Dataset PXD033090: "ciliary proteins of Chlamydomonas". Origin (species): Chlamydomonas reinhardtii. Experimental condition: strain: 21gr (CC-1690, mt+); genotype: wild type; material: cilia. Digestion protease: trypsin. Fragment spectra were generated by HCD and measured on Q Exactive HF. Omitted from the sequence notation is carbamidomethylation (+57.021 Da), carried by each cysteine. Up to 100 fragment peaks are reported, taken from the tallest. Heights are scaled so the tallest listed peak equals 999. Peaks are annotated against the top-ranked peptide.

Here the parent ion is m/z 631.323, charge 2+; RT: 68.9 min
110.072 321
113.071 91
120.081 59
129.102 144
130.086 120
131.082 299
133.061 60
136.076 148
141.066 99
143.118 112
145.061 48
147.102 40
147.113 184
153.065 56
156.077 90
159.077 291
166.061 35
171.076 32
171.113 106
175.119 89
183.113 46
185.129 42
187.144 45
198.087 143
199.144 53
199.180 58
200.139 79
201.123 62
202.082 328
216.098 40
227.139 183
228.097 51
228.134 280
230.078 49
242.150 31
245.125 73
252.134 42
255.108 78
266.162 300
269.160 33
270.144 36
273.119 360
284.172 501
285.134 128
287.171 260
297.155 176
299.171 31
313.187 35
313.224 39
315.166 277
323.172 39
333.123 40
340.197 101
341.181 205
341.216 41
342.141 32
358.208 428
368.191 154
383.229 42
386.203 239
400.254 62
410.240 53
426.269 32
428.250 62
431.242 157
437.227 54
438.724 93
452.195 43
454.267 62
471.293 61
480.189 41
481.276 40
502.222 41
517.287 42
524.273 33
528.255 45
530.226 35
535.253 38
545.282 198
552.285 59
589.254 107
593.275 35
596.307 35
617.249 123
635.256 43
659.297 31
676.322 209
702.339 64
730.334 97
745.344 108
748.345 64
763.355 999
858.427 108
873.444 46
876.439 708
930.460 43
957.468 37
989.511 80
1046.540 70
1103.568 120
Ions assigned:
763.36	y6
876.44	y7
284.17	y2
358.21	a5
273.12	b4
202.08	internal SGG
110.07	imm. H
266.16	y2-H2O
131.08	a2
159.08	b2
228.13	internal GGL
315.17	internal SGGL
386.20	b5
676.32	y5
545.28	y4
147.11	y1
431.24	y3
368.19	b5-H2O
129.10	y1-H2O
198.09	b3-H2O
285.13	internal FH
130.09	y1-NH3
1103.57	y10
143.12	internal GL-CO
858.43	y7-H2O
745.34	y6-H2O
171.11	internal GL
141.07	b2-H2O
438.72	y7 2+
255.11	b4-H2O
245.13	a4
1046.54	y9
201.12	internal LS
120.08	imm. F
552.29	y10 2+
145.06	internal SG
183.11	internal LS-H2O
528.26	y4-NH3
480.19	internal SMNF
341.22	internal GGLL
333.12	internal SMN
481.28	b6-H2O
216.10	b3
659.30	y5-NH3
Sequence: ASGGLLSMNFHK - 99%
Mods: none; Elemental formula: C55H88N16O16S; Calculated mass: 1260.6285 Da; Cleavages seen: 10 of 11; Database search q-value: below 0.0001; Species: Chlamydomonas reinhardtii